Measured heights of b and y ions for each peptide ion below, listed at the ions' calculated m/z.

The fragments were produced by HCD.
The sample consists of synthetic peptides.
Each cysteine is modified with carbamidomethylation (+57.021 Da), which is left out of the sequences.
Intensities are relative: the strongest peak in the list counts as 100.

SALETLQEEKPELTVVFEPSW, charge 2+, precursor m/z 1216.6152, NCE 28
159.076	1	b2
205.097	11	y1
272.160	3	b3
292.129	35	y2
389.182	100	y3
401.203	4	b4
502.251	4	b5
518.225	5	y4
615.335	5	b6
665.293	1	y5
678.338	1	b12^2+
716.380	1	y12^2+
734.880	1	b13^2+
743.393	3	b7
764.361	1	y6
785.404	2	b14^2+
834.938	1	b15^2+
845.422	1	y14^2+
872.436	4	b8
884.472	1	b16^2+
964.477	1	y8
1001.479	4	b9
1129.573	2	b10
1137.581	1	y19^2+
1226.626	1	b11
1303.657	1	y11
1355.669	1	b12
1431.752	1	y12
1468.753	1	b13
1560.794	1	y13
1569.801	1	b14
1668.869	2	b15
1689.837	1	y14
1767.938	2	b16
1817.896	1	y15
1915.006	1	b17

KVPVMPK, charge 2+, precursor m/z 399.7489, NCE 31
147.113	8	y1
228.171	11	b2
244.166	78	y2
286.167	26	y5^2+
375.206	32	y3
424.292	1	b4
474.274	4	y4
555.332	2	b5
571.327	100	y5
652.385	1	b6
670.396	11	y6

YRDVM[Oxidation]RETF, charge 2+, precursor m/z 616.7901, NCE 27
166.086	24	y1
267.134	29	y2
320.172	32	b2
419.205	32	b6^2+
435.199	100	b3
483.727	73	b7^2+
534.251	50	b8^2+
913.408	61	y7

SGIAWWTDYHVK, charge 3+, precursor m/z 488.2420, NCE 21
145.061	15	b2
147.113	13	y1
258.145	20	b3
329.182	16	b4
381.693	12	y6^2+
474.732	15	y7^2+
546.303	10	y4
567.772	45	y8^2+
603.291	100	y9^2+
659.833	39	y10^2+
661.330	20	y5
688.343	28	y11^2+
762.378	43	y6
948.457	34	y7

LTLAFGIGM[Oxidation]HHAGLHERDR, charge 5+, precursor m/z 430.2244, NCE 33
175.119	54	y1
215.139	42	b2
223.627	7	y3^2+
288.148	1	y4^2+
290.146	5	y2
328.223	5	b3
356.678	4	y5^2+
364.188	12	y9^3+
399.260	12	b4
409.875	45	y10^3+
441.731	17	y7^2+
446.247	4	y3
458.886	5	y11^3+
477.249	65	y8^2+
477.893	31	y12^3+
515.588	10	y13^3+
534.595	16	y14^3+
545.779	100	y9^2+
583.618	9	y15^3+
614.308	45	y10^2+
687.826	3	y11^2+
716.337	21	y12^2+
801.389	9	y14^2+
882.454	3	y7
953.491	3	y8

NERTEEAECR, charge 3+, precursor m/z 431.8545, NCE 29
175.119	43	y1
335.150	80	y2
464.192	70	y3
525.735	48	y8^2+
535.229	100	y4
590.257	22	y9^2+
630.284	12	b5
664.272	19	y5
759.327	14	b6

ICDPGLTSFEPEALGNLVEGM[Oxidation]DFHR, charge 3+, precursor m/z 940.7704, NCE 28
175.119	16	y1
274.122	64	b2
312.178	9	y2
389.149	100	b3
389.669	4	y6^2+
454.190	5	y7^2+
459.246	13	y3
486.202	3	b4
503.724	7	y8^2+
543.223	17	b5
560.266	3	y9^2+
574.273	6	y4
617.288	4	y10^2+
645.798	8	y11^2+
656.307	41	b6
702.340	6	y12^2+
721.309	3	y5
737.859	5	y13^2+
757.355	20	b7
778.330	24	y6
844.387	9	b8
850.907	51	y15^2+
907.373	36	y7
915.428	10	y16^2+
988.962	10	y17^2+
991.455	4	b9
1006.441	26	y8
1032.478	23	y18^2+
1083.002	40	y19^2+
1119.525	7	y9
1120.498	13	b10
1139.544	6	y20^2+
1168.055	9	y21^2+
1216.581	79	y22^2+
1233.568	6	y10
1274.095	23	y23^2+
1290.590	22	y11
1346.593	2	b12
1354.110	3	y24^2+
1403.674	7	y12
1417.630	3	b13
1474.711	4	y13
1700.806	13	y15
1701.779	10	b16
1829.849	1	y16

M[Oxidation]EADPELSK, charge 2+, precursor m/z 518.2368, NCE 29
147.113	9	y1
234.145	21	y2
277.085	30	b2
287.166	5	y5^2+
344.679	1	y6^2+
347.229	14	y3
348.122	17	b3
463.149	20	b4
476.271	6	y4
573.324	100	y5
688.351	29	y6
689.245	2	b6
759.388	62	y7
802.329	4	b7
888.431	16	y8